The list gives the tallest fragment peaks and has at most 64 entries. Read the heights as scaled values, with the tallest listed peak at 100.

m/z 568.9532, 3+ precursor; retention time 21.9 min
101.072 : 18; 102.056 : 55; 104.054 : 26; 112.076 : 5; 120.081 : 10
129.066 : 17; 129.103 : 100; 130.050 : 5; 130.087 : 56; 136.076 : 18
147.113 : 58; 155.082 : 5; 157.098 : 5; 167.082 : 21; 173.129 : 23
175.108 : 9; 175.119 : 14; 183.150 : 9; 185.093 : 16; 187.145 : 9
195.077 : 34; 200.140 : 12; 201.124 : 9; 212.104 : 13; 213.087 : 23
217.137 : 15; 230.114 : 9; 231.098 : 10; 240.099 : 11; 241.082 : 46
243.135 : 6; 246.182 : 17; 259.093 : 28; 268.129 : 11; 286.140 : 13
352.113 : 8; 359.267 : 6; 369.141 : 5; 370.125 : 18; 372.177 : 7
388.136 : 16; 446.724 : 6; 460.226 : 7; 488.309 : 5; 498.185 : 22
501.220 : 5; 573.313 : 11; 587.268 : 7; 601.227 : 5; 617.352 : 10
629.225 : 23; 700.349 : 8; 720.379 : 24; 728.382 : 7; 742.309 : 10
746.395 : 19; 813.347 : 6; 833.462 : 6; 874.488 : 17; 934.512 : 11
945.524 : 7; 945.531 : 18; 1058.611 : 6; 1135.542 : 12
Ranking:
1) QEEEMIAKEEELVK (confidence 99%)
Chemical formula: C72H121N17O28S | Precursor error: +5.3 ppm | Species: Equus caballus
Fragment matches: 101.072 -> a1; 102.056 -> imm(E); 104.054 -> imm(M); 129.103 -> y1-H2O; 130.087 -> y1-NH3; 147.113 -> y1; 230.114 -> a2; 240.099 -> b2-H2O; 241.082 -> b2-NH3; 246.182 -> y2; 359.267 -> y3; 369.141 -> b3-H2O; 370.125 -> b3-NH3; 372.177 -> int. EEL; 388.136 -> int. EEE; 488.309 -> y4; 498.185 -> b4-H2O; 501.220 -> int. EEEL; 617.352 -> y5; 629.225 -> b5-H2O; 728.382 -> y6-H2O; 742.309 -> b6-H2O; 746.395 -> y6; 813.347 -> b7-H2O; 874.488 -> y7; 945.524 -> y8; 1058.611 -> y9

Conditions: Organism(s): Equus caballus. Peptides were generated by digestion with trypsin. The peptides were measured on Q Exactive.